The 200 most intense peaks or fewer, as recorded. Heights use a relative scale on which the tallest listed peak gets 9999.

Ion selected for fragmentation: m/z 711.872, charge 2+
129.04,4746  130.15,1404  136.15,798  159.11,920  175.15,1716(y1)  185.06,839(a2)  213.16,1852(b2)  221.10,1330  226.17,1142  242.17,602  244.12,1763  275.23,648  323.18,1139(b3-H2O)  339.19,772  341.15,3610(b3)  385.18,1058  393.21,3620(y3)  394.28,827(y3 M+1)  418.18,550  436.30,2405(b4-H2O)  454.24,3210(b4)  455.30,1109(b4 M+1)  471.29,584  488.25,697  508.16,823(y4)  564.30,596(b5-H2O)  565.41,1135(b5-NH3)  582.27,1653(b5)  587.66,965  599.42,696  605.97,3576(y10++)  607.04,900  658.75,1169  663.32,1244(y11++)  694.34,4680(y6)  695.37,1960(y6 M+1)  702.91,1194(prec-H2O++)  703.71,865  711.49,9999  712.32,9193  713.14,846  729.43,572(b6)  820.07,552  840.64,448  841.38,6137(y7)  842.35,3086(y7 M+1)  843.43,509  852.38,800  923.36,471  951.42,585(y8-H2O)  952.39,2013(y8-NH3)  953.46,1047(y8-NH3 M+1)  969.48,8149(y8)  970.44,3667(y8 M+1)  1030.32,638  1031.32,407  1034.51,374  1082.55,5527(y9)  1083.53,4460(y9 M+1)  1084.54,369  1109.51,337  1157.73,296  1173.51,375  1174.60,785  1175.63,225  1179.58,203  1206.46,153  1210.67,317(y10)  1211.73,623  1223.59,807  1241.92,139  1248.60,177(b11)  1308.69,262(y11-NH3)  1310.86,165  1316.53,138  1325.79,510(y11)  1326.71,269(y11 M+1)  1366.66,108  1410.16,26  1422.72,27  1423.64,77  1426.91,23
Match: PDKLQFSVDAFR, probability 99%
Mods: none | Cleavages seen: 9 of 11 | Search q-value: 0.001 | Observed mass: 1421.729 Da | Termini: one end was not made by the enzyme

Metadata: Taxon: Xenopus laevis. Digestion of the proteins employed trypsin. Data were collected with HCD fragmentation on Orbitrap Fusion. MS2 resolution: low (0.5 m/z tolerance).